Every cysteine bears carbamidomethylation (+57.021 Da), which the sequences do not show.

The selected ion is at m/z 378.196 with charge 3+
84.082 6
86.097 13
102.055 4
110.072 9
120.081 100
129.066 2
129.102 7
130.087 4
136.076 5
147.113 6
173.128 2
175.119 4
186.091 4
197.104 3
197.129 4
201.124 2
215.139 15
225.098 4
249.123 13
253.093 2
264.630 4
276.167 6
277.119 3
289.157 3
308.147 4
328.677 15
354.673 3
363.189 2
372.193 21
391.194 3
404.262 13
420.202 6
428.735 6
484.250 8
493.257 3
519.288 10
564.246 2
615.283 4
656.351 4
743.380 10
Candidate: FEISHDTRK
Posterior probability: 0.99
Modifications: none | Formula: C49H77N15O16 | Calculated mass: 1131.5673 Da | Matched intensity: 80% | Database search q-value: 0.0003 | From protein: NADH-cytochrome b5 reductase (hpo-19, O16521) | Residues: 59-67 | Measured neutral mass: 1131.566 Da | Order not shown by the fragments: T7-R8
Peak labels: y1 147.113 | y3 404.262 | y4 519.288 | y5 656.351 | y5²⁺ 328.677 | y6 743.380 | y6²⁺ 372.193 | y7²⁺ 428.735 | y8²⁺ 493.257 | b2 277.119 | y1-H2O 129.102 | y1-NH3 130.087 | y6-H2O²⁺ 363.189 | y8-H2O²⁺ 484.250 | a2 249.123 | int. IS-CO 173.128 | int. SH-CO 197.104 | int. IS 201.124 | int. SH 225.098 | int. HD 253.093 | K-NH3 immonium 84.082 | L/I immonium 86.097 | E immonium 102.055 | H immonium 110.072 | F immonium 120.081

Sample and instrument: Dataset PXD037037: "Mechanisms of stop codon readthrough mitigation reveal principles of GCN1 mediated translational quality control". The study covers Caenorhabditis elegans and Homo sapiens. Cleavage enzyme: trypsin. The instrument was Q Exactive HF, and the fragmentation method was HCD.